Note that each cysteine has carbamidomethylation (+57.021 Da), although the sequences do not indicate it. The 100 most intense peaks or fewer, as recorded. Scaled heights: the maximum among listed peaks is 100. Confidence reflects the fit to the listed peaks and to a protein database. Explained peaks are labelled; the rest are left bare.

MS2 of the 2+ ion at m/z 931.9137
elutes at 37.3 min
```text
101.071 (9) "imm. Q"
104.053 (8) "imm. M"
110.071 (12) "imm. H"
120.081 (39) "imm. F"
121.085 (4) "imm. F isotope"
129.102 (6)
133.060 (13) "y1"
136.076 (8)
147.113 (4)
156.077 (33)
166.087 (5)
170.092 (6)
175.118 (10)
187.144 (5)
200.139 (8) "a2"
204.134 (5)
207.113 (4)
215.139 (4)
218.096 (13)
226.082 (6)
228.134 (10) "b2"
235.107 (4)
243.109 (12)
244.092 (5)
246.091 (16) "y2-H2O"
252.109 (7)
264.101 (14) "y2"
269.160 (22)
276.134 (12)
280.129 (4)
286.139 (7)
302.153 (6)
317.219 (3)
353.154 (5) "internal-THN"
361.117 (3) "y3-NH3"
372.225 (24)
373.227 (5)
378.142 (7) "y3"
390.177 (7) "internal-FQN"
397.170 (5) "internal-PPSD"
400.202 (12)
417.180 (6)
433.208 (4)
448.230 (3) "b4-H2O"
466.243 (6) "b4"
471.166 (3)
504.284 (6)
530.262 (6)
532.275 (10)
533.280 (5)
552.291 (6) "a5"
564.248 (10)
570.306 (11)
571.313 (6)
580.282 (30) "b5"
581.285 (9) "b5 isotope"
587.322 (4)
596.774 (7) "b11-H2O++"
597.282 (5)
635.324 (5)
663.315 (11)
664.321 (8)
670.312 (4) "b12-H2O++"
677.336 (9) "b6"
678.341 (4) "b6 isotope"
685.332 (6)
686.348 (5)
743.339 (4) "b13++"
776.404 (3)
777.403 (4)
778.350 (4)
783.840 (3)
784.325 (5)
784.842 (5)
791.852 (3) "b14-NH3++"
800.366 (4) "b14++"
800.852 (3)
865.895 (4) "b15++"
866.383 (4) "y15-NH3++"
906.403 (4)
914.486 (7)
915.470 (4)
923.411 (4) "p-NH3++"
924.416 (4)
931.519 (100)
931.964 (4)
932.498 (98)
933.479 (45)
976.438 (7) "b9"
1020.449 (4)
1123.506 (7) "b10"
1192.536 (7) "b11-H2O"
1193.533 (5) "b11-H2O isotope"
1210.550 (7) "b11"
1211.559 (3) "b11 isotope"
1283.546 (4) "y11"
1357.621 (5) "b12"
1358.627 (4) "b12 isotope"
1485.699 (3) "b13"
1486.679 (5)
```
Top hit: NLTHNPPSDFSFQNMN
Match confidence: very strong, 99%
Other possibilities: nothing close
Modifications: none; Molecular formula: C80H115N23O27S; Precursor error: +4.0 ppm; Matched intensity: 33%; Bonds covered: 11 of 15; Precursor neutral mass: 1861.813 Da; Order taken from the database: N1-L2, T3-H4, P7-D9

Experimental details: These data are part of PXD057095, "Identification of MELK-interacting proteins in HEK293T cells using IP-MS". Sample from Homo sapiens. Sample conditions: strain: HEK293T; material: cell lysate; extract: anti-FLAG immunoprecipitate, 3×FLAG peptide eluate; time: 48 h after transfection. The peptides come from proteins digested with trypsin. Recorded with HCD fragmentation (instrument: Q Exactive HF).